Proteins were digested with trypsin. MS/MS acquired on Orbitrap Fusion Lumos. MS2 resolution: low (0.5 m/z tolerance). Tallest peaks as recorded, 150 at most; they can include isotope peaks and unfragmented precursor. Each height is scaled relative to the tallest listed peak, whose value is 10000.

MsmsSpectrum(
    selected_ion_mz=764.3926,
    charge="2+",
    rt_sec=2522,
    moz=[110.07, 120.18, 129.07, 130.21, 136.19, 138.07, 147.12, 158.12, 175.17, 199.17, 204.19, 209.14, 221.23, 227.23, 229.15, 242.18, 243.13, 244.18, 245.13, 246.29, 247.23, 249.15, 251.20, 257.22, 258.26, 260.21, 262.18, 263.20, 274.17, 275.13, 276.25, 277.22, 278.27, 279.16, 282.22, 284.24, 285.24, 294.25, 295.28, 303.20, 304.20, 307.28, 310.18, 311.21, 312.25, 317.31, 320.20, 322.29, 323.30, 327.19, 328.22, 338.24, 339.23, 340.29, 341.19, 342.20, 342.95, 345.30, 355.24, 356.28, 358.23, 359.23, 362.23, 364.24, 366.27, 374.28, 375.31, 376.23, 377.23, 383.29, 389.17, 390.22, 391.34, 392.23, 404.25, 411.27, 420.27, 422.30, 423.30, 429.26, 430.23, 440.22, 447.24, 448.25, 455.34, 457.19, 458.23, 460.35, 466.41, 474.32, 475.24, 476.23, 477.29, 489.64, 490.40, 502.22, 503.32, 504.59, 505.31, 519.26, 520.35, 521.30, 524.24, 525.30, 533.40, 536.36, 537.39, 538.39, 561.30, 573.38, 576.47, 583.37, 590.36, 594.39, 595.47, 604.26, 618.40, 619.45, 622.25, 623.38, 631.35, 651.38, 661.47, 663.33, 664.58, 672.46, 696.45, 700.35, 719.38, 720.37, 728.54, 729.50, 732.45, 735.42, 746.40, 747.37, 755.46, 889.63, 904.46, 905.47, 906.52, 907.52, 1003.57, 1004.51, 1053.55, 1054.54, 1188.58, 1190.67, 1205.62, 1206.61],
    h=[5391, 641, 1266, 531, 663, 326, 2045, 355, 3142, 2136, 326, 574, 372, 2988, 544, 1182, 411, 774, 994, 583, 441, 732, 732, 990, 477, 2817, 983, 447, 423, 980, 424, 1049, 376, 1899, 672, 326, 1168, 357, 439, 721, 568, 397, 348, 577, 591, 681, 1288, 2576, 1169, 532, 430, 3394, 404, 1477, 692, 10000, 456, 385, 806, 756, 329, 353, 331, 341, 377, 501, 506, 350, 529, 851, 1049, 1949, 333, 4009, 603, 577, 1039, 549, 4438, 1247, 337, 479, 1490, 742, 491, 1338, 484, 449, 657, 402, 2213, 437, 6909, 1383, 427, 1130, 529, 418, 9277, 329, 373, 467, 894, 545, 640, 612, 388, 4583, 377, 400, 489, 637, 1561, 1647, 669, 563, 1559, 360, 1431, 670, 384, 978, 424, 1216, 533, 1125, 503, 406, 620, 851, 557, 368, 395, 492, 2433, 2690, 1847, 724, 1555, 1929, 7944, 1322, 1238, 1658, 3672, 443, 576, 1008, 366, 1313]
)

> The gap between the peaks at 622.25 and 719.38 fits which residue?
Taking the difference yields 97.13, in agreement with proline (P), residue mass 97.05.

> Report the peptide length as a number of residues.
Length: 13 residues.

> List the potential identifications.
EAHHFPILAEHAR
Conf.: high

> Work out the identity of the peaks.
175.17 [y1 +R], 383.29 [y3 +HA], 583.37 [y5 +AE], 696.45 [y6 +L], 906.52 [y8 +PI], 1053.55 [y9 +F], 1190.67 [y10 +H], 338.24 [b3 +EAH], 475.24 [b4 +H], 622.25 [b5 +F], 719.38 [b6 +P], 158.12 [y1-NH3], 229.15 [y2-NH3], 320.20 [b3-H2O], 457.19 [b4-H2O], 604.26 [b5-H2O], 310.18 [a3], 447.24 [a4], 594.39 [a5], 755.46 [precursor-H2O^2+], 110.07 [imm. H], 120.18 [imm. F], 458.23 [b4-H2O isotope], 476.23 [b4 isotope], 623.38 [b5 isotope], 907.52 [y8 isotope], 1054.54 [y9 isotope]

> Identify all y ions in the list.
y1, y3, y5, y6, y8, y9 and y10.

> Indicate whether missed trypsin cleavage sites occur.
None present.

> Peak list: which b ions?
b3, b4, b5 and b6.

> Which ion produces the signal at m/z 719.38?
m/z 719.38 corresponds to b6, i.e. the first 6 residues (EAHHFP), charge 1+.